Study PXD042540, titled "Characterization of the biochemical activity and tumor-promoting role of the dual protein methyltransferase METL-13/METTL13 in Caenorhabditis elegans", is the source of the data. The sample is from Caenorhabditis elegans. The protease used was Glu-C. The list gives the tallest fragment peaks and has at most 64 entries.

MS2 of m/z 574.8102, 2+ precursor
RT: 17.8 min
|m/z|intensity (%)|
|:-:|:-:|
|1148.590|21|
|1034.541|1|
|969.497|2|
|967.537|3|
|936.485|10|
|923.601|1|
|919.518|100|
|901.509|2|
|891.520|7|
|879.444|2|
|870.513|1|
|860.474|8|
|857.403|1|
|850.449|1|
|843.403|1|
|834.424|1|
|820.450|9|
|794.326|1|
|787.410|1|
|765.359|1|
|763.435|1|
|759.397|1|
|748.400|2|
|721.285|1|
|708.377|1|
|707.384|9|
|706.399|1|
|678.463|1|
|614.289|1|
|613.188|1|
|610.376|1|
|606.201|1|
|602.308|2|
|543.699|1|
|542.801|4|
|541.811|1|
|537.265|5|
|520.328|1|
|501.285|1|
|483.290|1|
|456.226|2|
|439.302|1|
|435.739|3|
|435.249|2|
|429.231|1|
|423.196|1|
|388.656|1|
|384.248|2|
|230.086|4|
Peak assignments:
919.518: b9
936.485: y9
820.450: b8
891.520: a9
879.444: y8
901.509: b9-H2O
520.328: b5
763.435: b7
706.399: b6
Assignment: VIGIHWGGVPN, probability 99%
Mods: none | Calculated monoisotopic mass: 1147.6138 Da | Precursor error: -6.9 ppm | Cleavages seen: 7 of 10 | From protein: Glutamyl endopeptidase (sspA, P0C1U8) | Location: 248-258 | Precursor neutral mass: 1147.606 Da | Peptide ends: one end was not made by the enzyme